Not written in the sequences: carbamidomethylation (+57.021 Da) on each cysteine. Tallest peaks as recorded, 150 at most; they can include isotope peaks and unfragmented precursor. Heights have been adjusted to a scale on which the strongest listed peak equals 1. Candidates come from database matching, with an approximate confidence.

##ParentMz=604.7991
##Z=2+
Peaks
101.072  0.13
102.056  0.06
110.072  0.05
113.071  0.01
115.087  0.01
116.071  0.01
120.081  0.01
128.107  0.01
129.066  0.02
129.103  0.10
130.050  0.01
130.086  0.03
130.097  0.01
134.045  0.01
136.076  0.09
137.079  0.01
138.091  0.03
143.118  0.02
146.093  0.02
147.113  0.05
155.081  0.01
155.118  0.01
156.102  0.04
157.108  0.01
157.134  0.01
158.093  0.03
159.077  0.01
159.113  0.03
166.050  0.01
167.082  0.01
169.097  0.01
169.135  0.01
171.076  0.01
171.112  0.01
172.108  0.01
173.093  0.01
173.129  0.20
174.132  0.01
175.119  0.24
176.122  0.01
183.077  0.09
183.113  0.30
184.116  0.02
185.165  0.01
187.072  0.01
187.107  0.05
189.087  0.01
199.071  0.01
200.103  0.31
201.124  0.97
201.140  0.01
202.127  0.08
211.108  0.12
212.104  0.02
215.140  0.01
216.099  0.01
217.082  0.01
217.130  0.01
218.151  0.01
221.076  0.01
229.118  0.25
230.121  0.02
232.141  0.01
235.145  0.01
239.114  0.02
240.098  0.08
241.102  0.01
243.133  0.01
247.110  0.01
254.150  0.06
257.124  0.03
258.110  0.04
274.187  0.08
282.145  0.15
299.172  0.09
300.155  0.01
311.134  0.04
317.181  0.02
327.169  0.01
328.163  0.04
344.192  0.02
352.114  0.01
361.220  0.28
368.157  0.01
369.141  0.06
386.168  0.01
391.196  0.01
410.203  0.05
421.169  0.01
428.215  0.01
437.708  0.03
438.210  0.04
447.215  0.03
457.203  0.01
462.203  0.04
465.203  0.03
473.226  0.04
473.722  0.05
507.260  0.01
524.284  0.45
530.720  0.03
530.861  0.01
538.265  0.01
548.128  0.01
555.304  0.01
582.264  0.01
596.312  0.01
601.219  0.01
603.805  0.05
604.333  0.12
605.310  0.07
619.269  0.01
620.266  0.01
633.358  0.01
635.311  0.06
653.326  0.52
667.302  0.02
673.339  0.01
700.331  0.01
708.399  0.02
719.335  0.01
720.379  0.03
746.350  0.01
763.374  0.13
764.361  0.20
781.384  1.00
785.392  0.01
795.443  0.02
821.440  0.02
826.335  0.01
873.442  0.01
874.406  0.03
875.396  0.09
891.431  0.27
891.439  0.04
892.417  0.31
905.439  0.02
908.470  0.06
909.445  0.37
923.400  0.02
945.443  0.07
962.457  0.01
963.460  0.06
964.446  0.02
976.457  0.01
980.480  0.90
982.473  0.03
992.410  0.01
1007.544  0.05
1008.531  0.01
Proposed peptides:
  EVAQQEYSVR	high, 99%
Modifications: none
Chemical formula: C51H81N15O19
Share of listed intensity explained: 75%
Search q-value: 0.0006
Protein: C2 NT-type domain-containing protein (Tb08.28F14.160, Q57W90)
Observed mass: 1207.584 Da
Order not shown by the fragments: E1-V2
Labelled peaks: y1 (175.119), y2 (274.187), y3 (361.220), y4 (524.284), y5 (653.326), y5^2 (327.169), y6 (781.384), y6^2 (391.196), y7 (909.445), y8 (980.480), b2 (229.118), b3 (300.155), b4 (428.215), y1-H2O (157.108), y1-NH3 (158.093), y3-NH3 (344.192), y4-NH3 (507.260), y5-H2O (635.311), y6-H2O (763.374), y6-NH3 (764.361), y7-H2O (891.431), y7-NH3 (892.417), y8-NH3 (963.460), b2-H2O (211.108), b3-H2O (282.145), b4-H2O (410.203), b5-H2O (538.265), b6-H2O (667.302), a1 (102.056), a2 (201.124), internal VA-CO (143.118), internal SV-CO (159.113), internal SV-H2O (169.097), internal VA (171.112), internal AQ-CO (172.108), internal SV (187.107), internal AQ (200.103), internal QE-H2O (240.098), internal QQ (257.124), internal QE (258.110), internal VAQ (299.172), internal AQQ (328.163), internal QQE-H2O (368.157), internal QQE (386.168), internal QEY (421.169), internal AQQE (457.203), imm(Q) (101.072), imm(Y) (136.076), imm(Y) M+1 (137.079), y1 M+1 (176.122), a2 M+1 (202.127), b2 M+1 (230.121), internal QE-H2O M+1 (241.102)

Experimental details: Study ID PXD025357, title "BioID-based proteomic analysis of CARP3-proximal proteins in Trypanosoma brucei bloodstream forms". Organism of origin: Trypanosoma brucei. The study asks which proteins lie close to the flagellar tip protein CARP3, which is needed for social motility and tsetse fly salivary gland colonization in Trypanosoma brucei. Sample conditions: material: cells; time: bloodstream form. Protease for the digest: trypsin. Measurements were performed with Q Exactive as the instrument. Where isotope peaks gave a fragment's charge, it was converted to its singly charged m/z.